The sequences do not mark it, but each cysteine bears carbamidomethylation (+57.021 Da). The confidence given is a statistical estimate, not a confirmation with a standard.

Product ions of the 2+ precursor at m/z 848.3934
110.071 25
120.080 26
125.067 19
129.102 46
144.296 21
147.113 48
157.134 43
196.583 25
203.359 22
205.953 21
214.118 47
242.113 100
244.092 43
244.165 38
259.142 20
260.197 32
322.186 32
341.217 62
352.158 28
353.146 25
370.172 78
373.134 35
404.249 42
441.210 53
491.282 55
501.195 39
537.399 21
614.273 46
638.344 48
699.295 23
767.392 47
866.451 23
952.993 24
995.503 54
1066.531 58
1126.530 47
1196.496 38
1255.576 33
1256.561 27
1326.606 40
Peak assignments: 120.080 -> imm(F); 129.102 -> y1-H2O; 147.113 -> y1; 214.118 -> a2; 242.113 -> b2; 260.197 -> y2; 352.158 -> b3-H2O; 353.146 -> b3-NH3; 370.172 -> b3; 404.249 -> y4; 441.210 -> b4; 491.282 -> y5; 638.344 -> y6; 699.295 -> b6; 767.392 -> y7; 866.451 -> y8; 1126.530 -> y10; 1255.576 -> y11; 1326.606 -> y12
Top candidate: [Formyl]-NVQAEEMVEFSSGLK
Conf.: 0.80
Precursor neutral mass: 1694.772 Da

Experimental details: The sample derives from Homo sapiens. Sample conditions: strain: VCaP; material: prostate cancer cell line. The peptides result from digestion with trypsin. Instrument: Q Exactive Plus; fragmentation: HCD.